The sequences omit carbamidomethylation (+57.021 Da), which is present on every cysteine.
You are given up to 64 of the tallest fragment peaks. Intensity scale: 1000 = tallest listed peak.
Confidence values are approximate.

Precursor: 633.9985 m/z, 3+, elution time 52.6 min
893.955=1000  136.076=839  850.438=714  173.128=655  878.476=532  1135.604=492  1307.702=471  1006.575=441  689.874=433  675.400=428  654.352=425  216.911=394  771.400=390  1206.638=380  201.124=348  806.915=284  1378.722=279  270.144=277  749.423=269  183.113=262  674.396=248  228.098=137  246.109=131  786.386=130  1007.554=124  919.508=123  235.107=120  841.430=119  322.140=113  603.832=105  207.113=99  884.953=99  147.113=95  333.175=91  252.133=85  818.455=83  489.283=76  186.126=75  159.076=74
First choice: LSSAYATAEKEFLRGEK
How sure: 99%
Not ruled out: none in contention
Modifications: none
Mass error: -0.1 ppm
Species: Streptococcus mutans
Observed mass: 1898.974 Da
Order not shown by the fragments: F12-L13, G15-E16
Peaks accounted for: 147.113: y(1), 333.175: y(3), 489.283: y(4), 749.423: y(6), 878.476: y(7), 1006.575: y(8), 1135.604: y(9), 1206.638: y(10), 603.832: y(10)^2+, 1307.702: y(11), 654.352: y(11)^2+, 1378.722: y(12), 689.874: y(12)^2+, 771.400: y(13)^2+, 806.915: y(14)^2+, 850.438: y(15)^2+, 893.955: y(16)^2+, 201.124: b(2), 841.430: y(15)-H2O^2+, 884.953: y(16)-H2O^2+, 183.113: b(2)-H2O, 270.144: b(3)-H2O, 173.128: a(2), 159.076: int. SA, 207.113: int. AY-CO, 228.098: int. SSA-H2O, 235.107: int. AY, 246.109: int. SSA, 322.140: int. SAY, 136.076: imm. Y

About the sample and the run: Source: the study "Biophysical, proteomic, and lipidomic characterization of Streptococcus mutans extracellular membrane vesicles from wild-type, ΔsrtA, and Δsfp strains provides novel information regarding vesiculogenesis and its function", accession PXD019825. organism=Streptococcus mutans serotype C. The sample: material: cytoplasmic membrane; medium: Terleckyj defined medium; genotype: srtA deletion. Digestion was done with trypsin. MS instrument: Q Exactive HF.